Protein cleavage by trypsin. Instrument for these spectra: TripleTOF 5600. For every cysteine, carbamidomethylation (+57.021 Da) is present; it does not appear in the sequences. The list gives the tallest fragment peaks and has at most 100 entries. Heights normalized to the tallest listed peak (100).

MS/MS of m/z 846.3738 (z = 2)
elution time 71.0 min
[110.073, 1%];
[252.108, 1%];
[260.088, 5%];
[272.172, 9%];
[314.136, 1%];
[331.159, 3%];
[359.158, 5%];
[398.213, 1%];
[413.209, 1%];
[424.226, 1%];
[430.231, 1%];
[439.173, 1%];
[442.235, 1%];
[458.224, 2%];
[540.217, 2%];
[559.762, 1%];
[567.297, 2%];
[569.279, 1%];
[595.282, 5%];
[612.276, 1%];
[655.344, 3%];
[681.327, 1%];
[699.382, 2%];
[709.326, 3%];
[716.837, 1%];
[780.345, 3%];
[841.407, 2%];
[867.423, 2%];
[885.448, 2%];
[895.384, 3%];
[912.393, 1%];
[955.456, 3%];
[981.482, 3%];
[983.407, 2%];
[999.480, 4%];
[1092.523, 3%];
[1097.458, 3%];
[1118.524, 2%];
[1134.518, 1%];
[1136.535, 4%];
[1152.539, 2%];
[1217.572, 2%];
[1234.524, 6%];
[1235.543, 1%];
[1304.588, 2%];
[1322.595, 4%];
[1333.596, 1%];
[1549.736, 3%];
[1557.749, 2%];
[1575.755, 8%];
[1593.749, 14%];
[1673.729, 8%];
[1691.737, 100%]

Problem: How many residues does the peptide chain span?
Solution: A total of 16 residues.

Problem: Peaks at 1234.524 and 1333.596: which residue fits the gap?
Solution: The spacing of 99.072 matches valine (V), whose residue mass is 99.068.

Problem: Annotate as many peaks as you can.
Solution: y2 +PR 272.172, y3 +S[Phospho] 439.173, y4 +T 540.217, y8 912.393, y9 +A 983.407, y10 +N 1097.458, y11 +H 1234.524, y12 +V 1333.596, y13++ +V 716.837, b3 +SGD 260.088, b4 +V 359.158, b5 +V 458.224, b6 +H 595.282, b7 +N 709.326, b9 +AD 895.384, b12 +GTV 1152.539, y4-H3PO4 442.235, y7-H3PO4 699.382, y9-H3PO4 885.448, y10-H3PO4 999.480, y11-H3PO4 1136.535, b12-H2O 1134.518, b13-H2O 1235.543, b14-H3PO4 1322.595, a4 331.159, a5 430.231, a7 681.327, precursor 1691.737, imm. H 110.073

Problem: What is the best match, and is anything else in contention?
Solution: SGDVVHNADGTVTS[Phospho]PR 98%

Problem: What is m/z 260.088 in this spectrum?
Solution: mz=260.088; ion=b3; description=the first 3 residues (SGD), charge 1+

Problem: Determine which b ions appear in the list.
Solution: b3, b4, b5, b6, b7, b9 and b12.

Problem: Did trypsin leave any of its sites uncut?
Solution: There are none.

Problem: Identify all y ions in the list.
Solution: y2, y3, y4, y8, y9, y10, y11, y12 and y13.